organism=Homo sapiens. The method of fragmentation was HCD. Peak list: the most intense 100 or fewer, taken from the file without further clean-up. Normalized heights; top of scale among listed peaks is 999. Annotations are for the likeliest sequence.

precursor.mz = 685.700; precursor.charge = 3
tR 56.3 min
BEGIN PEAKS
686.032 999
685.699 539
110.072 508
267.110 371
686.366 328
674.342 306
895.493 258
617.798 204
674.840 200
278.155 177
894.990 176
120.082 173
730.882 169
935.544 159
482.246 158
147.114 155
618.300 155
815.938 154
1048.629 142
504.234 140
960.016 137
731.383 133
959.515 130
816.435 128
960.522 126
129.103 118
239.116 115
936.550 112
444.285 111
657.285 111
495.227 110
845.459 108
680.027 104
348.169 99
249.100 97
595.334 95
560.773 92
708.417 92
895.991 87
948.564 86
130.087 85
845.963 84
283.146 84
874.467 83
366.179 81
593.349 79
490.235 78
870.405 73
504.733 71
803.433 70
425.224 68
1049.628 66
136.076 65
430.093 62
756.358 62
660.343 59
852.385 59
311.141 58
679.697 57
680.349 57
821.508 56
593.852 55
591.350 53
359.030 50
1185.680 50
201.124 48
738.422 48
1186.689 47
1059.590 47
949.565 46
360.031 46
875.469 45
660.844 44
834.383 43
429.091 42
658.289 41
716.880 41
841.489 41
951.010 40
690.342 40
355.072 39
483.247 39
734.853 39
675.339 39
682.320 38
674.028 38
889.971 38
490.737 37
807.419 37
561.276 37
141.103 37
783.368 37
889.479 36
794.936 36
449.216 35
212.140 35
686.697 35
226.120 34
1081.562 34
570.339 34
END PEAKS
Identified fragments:
686.032 → precursor+++ isotope
685.699 → precursor+++
110.072 → imm H
267.110 → b2
686.366 → precursor+++ 2nd isotope
674.342 → b12++
895.493 → y16++ isotope
617.798 → b11++
674.840 → b12++ isotope
278.155 → y2
894.990 → y16++
120.082 → imm F
730.882 → b13++
935.544 → y8
482.246 → y4
147.114 → y1
618.300 → b11++ isotope
815.938 → b15++
1048.629 → y9
504.234 → b9++
960.016 → y17++ isotope
731.383 → b13++ isotope
959.515 → y17++
816.435 → b15++ isotope
960.522 → y17++ 2nd isotope
129.103 → y1-H2O
239.116 → a2
936.550 → y8 isotope
495.227 → b9-H2O++
845.459 → y15++
680.027 → precursor-NH3+++
348.169 → b3-H2O
249.100 → b2-H2O
595.334 → y5
560.773 → b10++
708.417 → y6
895.991 → y16++ 2nd isotope
130.087 → y1-NH3
845.963 → y15++ isotope
366.179 → b3
593.349 → y10++
870.405 → b8
504.733 → b9++ isotope
425.224 → y3
1049.628 → y9 isotope
852.385 → b8-H2O
679.697 → precursor-H2O+++
821.508 → y7
593.852 → y10++ isotope
1185.680 → y10
201.124 → internal VT
1186.689 → y10 isotope
951.010 → y17-NH3++
483.247 → y4 isotope
675.339 → b12++ 2nd isotope
682.320 → b6
807.419 → b15-NH3++
561.276 → b10++ isotope
783.368 → b7
889.479 → b16++
794.936 → y14++
449.216 → b4-H2O
686.697 → precursor+++ 3rd isotope
Possible sequences:
1) HEVTSQTSHLNLLLGFMK | 99%
Calculated monoisotopic mass: 2054.0619 Da
Bond coverage: 16 of 17
Organism: Homo sapiens
Measured neutral mass: 2054.078 Da